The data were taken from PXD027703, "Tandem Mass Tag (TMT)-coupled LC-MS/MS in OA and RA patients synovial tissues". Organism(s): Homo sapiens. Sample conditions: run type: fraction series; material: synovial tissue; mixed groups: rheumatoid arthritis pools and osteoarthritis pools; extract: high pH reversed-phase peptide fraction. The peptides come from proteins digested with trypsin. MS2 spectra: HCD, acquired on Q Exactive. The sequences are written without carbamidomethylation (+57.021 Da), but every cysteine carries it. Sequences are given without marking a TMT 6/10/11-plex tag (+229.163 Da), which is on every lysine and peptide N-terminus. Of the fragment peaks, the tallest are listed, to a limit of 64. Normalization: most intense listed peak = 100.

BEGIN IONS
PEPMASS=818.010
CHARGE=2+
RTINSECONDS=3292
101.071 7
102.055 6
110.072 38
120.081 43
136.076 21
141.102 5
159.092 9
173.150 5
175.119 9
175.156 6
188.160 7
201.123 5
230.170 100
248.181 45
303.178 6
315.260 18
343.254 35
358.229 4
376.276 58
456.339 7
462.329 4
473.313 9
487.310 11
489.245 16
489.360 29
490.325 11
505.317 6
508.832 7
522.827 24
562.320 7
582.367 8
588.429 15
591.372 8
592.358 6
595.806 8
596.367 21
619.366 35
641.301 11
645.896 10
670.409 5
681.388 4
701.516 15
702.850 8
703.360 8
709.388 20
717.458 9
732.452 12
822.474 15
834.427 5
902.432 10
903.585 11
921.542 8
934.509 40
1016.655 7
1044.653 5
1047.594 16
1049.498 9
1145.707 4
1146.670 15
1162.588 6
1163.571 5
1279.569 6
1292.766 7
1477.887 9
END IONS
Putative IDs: {"LFEISDIVIK": "99%"}
Mods: only the fixed ones | Formula: C72[13C]8H133N13[15N]2O20 | Bonds covered: 8 of 9 | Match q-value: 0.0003
Peak annotations: 230.17 (tag ion); 376.28 (y1+); 120.08 (imm(F)); 934.51 (b6+); 619.37 (b3+); 343.25 (b1+); 489.36 (y2+); 315.26 (a1+); 1047.59 (b7+); 701.52 (y4+); 1146.67 (b8+); 588.43 (y3+); 732.45 (b4+); 490.33 (b2+); 591.37 (a3+); 1016.66 (y7+); 1292.77 (y9+); 508.83 (y7++); 102.06 (imm(E)); 201.12 (IS internal); 462.33 (a2+); 1145.71 (y8+)
Likely co-fragmented peptide: QFGFIVLTTSAGIMDHEEAR/3 at m/z 817.76, with 175.12 (y1+); 562.32 (b3+); 641.30 (y5+); 709.39 (b4+); 822.47 (b5+); 921.54 (b6+)